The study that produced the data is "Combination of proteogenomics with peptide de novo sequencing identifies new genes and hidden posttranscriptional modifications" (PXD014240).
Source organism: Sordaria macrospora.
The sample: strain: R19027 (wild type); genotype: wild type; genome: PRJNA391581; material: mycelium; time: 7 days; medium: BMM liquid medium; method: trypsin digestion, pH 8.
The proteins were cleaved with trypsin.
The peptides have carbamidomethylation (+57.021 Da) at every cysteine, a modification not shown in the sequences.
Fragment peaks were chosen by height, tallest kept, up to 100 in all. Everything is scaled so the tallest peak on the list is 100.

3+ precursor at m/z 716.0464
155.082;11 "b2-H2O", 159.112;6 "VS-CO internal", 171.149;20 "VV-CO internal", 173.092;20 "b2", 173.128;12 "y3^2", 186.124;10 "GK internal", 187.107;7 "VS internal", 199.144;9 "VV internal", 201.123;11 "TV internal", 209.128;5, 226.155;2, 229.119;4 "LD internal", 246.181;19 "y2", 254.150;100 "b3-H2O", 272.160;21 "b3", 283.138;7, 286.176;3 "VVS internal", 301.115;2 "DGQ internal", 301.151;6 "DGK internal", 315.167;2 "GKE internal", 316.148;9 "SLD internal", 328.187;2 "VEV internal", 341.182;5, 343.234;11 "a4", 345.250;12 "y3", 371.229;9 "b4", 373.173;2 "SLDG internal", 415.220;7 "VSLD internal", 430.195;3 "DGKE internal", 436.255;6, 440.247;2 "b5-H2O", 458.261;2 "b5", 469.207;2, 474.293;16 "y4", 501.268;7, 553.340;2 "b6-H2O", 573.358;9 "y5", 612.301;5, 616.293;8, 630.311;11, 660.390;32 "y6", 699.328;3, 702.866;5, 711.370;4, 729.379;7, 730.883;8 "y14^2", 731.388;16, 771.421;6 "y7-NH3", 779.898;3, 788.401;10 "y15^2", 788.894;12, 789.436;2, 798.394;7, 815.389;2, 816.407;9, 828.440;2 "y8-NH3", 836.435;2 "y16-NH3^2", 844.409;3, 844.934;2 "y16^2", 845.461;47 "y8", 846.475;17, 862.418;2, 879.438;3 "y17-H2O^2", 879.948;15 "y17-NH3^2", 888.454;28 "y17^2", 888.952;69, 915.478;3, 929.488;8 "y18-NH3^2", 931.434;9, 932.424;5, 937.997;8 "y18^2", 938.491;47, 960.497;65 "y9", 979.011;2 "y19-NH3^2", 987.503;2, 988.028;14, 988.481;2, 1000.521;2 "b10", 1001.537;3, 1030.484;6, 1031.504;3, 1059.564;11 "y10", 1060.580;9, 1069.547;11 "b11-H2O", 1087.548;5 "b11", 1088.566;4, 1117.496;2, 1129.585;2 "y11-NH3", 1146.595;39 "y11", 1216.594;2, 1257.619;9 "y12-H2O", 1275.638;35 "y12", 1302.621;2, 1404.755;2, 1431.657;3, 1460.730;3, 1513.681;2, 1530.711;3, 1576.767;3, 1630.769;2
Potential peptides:
- ATVVSLDGKESVDGQSVEVVK: 0.99
Modifications: none | Monoisotopic mass: 2145.1165 Da | Precursor error: +0.4 ppm | Explained intensity: 67% | Bond coverage: 16 of 20 | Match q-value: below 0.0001 | Protein: Porphobilinogen deaminase (SMACR_07975, A0A8S8ZMP3) | Protein positions: 275-295 | Measured neutral mass: 2145.117 Da | Order not fixed by the main ion series: A1-T2, G8-K9, G14-Q15, V20-K21